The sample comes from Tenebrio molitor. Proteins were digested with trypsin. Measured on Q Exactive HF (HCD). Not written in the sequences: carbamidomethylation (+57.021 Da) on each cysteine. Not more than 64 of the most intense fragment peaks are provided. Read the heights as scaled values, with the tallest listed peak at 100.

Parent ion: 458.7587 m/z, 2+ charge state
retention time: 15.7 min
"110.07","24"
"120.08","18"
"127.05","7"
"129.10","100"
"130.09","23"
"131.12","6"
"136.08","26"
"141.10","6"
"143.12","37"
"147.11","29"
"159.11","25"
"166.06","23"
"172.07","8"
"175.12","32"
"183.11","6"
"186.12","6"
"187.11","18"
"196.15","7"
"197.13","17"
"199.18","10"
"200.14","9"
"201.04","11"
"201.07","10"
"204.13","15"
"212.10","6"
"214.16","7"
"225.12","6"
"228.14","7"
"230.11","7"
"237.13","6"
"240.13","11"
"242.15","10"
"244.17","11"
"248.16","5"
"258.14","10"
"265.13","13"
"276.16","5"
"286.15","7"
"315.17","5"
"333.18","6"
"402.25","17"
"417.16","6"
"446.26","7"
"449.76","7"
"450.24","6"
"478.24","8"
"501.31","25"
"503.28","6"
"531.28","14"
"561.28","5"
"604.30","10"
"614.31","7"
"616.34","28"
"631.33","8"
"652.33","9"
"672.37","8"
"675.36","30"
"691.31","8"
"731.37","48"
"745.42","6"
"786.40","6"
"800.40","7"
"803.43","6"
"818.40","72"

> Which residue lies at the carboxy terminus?
Residue: lysine (K).

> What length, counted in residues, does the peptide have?
Peptide length = 8 residues.

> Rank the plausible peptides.
QLTQIEGK - fairly confident

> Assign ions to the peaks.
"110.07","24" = n/a
"120.08","18" = n/a
"127.05","7" = n/a
"129.10","100" = y1-18
"130.09","23" = y1-17
"131.12","6" = n/a
"136.08","26" = n/a
"141.10","6" = n/a
"143.12","37" = n/a
"147.11","29" = y1
"159.11","25" = n/a
"166.06","23" = n/a
"172.07","8" = n/a
"175.12","32" = n/a
"183.11","6" = n/a
"186.12","6" = y2-18
"187.11","18" = y2-17
"196.15","7" = n/a
"197.13","17" = n/a
"199.18","10" = n/a
"200.14","9" = n/a
"201.04","11" = n/a
"201.07","10" = n/a
"204.13","15" = y2
"212.10","6" = n/a
"214.16","7" = a2
"225.12","6" = b2-17
"228.14","7" = n/a
"230.11","7" = n/a
"237.13","6" = n/a
"240.13","11" = n/a
"242.15","10" = b2
"244.17","11" = n/a
"248.16","5" = n/a
"258.14","10" = n/a
"265.13","13" = n/a
"276.16","5" = n/a
"286.15","7" = n/a
"315.17","5" = y3-18
"333.18","6" = y3
"402.25","17" = n/a
"417.16","6" = n/a
"446.26","7" = y4
"449.76","7" = p-18(2+)
"450.24","6" = p-17(2+)
"478.24","8" = n/a
"501.31","25" = n/a
"503.28","6" = n/a
"531.28","14" = n/a
"561.28","5" = n/a
"604.30","10" = n/a
"614.31","7" = n/a
"616.34","28" = n/a
"631.33","8" = n/a
"652.33","9" = n/a
"672.37","8" = n/a
"675.36","30" = y6
"691.31","8" = n/a
"731.37","48" = n/a
"745.42","6" = n/a
"786.40","6" = n/a
"800.40","7" = n/a
"803.43","6" = n/a
"818.40","72" = n/a

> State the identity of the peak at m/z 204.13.
m/z 204.13 is identified as y2, representing the last 2 residues (GK), charge 1+.